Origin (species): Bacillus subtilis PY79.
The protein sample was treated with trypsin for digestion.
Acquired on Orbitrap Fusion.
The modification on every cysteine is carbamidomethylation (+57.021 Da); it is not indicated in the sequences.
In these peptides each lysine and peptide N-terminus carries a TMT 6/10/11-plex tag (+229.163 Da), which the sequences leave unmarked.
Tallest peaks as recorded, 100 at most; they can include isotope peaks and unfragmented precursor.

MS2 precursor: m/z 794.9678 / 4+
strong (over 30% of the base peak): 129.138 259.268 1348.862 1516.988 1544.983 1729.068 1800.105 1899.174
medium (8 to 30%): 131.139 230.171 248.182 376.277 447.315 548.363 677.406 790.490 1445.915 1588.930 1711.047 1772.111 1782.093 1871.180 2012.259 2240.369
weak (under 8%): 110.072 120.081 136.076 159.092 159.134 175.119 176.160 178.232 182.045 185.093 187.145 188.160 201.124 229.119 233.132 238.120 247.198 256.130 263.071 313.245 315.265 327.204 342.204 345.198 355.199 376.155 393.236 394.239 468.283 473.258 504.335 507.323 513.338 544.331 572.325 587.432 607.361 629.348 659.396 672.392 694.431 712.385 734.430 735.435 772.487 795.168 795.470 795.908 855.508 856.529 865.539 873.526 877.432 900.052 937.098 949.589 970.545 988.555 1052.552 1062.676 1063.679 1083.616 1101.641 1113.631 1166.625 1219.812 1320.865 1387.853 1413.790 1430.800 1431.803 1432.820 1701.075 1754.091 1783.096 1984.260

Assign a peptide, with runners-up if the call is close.
KFKQEPVPSAVILDM(ox)LETAK
Assignment confidence: probable, 90%

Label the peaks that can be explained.
imm. F = 120.08 | tag reporter = 129.14 | tag reporter = 131.14 | PS internal = 185.09 | LD-CO internal = 201.12 | LD internal = 229.12 | cleaved tag = 230.17 | PSA-H2O internal = 238.12 | PSA internal = 256.13 | DM(ox) internal = 263.07 | ILD internal = 342.20 | VPSA internal = 355.20 | LDM(ox) internal = 376.16 | y1 = 376.28 | y2 = 447.32 | PSAVI internal = 468.28 | y3 = 548.36 | b1 = 587.43 | y4-H2O = 659.40 | y4 = 677.41 | y5-H2O = 772.49 | y5 = 790.49 | b9-NH3^2 = 856.53 | y6-CH4SO = 873.53 | y16-H2O^2 = 970.55 | y7-CH4SO = 988.56 | y7 = 1052.55 | y8-CH4SO = 1101.64 | b4 = 1219.81 | a5 = 1320.87 | b5 = 1348.86 | b6 = 1445.92 | a7 = 1516.99 | b7 = 1544.98 | a9 = 1701.08 | b9-H2O = 1711.05 | b9 = 1729.07 | a10 = 1772.11 | b10-H2O = 1782.09 | b10-H2O isotope = 1783.10 | b10 = 1800.11 | a11 = 1871.18 | b11 = 1899.17 | a12 = 1984.26 | b12 = 2012.26 | b14 = 2240.37

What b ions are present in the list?
b1, b4, b5, b6, b7, b9, b10, b11, b12 and b14.

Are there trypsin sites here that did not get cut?
The sequence shows 2: after K1 and K3.